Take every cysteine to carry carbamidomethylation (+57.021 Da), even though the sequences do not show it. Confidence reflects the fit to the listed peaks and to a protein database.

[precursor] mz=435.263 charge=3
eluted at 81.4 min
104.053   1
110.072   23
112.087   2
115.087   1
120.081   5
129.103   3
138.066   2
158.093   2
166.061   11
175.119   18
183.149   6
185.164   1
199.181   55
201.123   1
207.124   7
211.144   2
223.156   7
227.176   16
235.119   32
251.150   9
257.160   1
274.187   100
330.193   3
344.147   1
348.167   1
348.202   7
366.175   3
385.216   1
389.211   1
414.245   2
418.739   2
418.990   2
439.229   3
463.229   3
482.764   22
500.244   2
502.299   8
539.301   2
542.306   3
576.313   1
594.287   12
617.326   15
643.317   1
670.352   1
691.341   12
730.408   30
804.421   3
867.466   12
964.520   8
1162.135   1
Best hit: LLLPHLDLDVR (prob. 99%)
Mods: none
Share of listed intensity explained: 87%
Protein match: Phenolphthiocerol/phthiocerol polyketide synthase subunit E (MXAN_4415, Q1D437)
Residues: 565-575
Organism: Myxococcus xanthus
Observed mass: 1302.767 Da
Order not fixed by the main ion series: none
Annotated peaks: 110.072 = Imm-H, 112.087 = Imm-R-NH3, 158.093 = y1-NH3, 175.119 = y1, 183.149 = internal-LP-CO, 199.181 = a2, 207.124 = internal-PH-CO, 211.144 = internal-LP, 223.156 = internal-HL-CO, 227.176 = b2, 235.119 = internal-PH, 251.150 = internal-HL, 257.160 = y2-NH3, 274.187 = y2, 344.147 = internal-DLD, 348.202 = internal-LPH, 366.175 = internal-HLD, 389.211 = y3, 463.229 = internal-PHLD, 482.764 = y8++, 502.299 = y4, 539.301 = y9++, 576.313 = internal-PHLDL, 617.326 = y5, 691.341 = internal-PHLDLD, 730.408 = y6, 867.466 = y7, 964.520 = y8

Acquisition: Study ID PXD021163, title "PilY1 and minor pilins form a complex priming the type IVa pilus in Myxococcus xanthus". The origin of the sample is Myxococcus xanthus DK 1622. Sample conditions: strain: DK1622 derivative. Cleaved with trypsin. The peptides were measured on Q Exactive.